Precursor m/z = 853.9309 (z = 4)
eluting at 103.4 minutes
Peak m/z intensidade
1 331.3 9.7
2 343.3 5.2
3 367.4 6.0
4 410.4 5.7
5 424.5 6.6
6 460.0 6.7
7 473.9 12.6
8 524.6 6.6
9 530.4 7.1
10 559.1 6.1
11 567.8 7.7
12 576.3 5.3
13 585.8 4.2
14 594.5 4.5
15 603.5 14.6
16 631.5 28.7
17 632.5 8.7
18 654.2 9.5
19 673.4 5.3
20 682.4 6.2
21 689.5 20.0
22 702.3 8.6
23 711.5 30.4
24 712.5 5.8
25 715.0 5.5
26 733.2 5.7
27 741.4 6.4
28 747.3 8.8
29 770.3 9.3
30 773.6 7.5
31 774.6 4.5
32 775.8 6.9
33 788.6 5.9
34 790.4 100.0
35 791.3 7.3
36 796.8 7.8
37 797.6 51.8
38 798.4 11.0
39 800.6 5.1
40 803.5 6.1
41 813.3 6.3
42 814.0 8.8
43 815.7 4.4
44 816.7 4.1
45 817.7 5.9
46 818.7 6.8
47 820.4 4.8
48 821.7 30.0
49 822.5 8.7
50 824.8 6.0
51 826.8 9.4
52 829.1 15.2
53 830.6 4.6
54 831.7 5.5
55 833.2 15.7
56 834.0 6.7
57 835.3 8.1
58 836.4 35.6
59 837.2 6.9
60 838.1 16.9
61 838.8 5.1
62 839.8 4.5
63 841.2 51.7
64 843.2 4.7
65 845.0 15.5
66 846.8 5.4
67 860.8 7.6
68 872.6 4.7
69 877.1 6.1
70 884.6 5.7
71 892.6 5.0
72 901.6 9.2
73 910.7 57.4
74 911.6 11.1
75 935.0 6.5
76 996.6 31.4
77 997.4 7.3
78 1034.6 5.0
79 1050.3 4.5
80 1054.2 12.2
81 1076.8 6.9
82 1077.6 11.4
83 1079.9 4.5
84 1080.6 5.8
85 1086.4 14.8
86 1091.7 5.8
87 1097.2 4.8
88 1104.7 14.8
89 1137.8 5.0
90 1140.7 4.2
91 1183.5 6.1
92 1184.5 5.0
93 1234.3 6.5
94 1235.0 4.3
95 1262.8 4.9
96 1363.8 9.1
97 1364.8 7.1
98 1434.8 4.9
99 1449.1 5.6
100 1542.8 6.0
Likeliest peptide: [+229.1629]-K[+229.1629]FLVTSATN[+0.9840]GDVPC[+57.0215]SDTTGIQEDADRR, 0.98
Molecular formula: C137[13C]8H236N38[15N]2O52S | Calculated mass: 3411.6982 Da | Protein match: Kinase D-interacting substrate of 220 kDa (KIDINS220, Q9ULH0) | Protein positions: 854-880 | Taxon: Homo sapiens | Measured neutral mass: 3411.694 Da | Order not fixed by the main ion series: K1-V4, S6-A7, G10-D11, V12-D16, T17-I20, Q21-D25
Fragment ions: y_2 = 331.3, b_4(2+) = 473.9, b_7(2+) = 603.5, y_11(2+) = 631.5, b_8(2+) = 654.2, b_9(2+) = 711.5, b_11(2+) = 797.6, y_16-H2O(2+) = 901.6, y_16(2+) = 910.7, y_18(2+) = 996.6, y_19(2+) = 1054.2, b_16(2+) = 1076.8, y_20(2+) = 1104.7, y_22(2+) = 1183.5, y_23(2+) = 1234.3, b_20(2+) = 1262.8

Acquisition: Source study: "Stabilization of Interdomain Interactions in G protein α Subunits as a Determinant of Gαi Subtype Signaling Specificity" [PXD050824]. Taxon: Homo sapiens. On-bead tryptic digestion of proximity-labeled proteins, TMT 11-plex labeling, high-pH reversed-phase fractionation into eight fractions; nanoLC C18 50 cm, Orbitrap Fusion with multinotch SPS-MS3 quantitation. The enzyme used for digestion was trypsin. Instrument: Orbitrap Fusion (fragmentation by CID). Fragment m/z values are accurate only to about 0.5.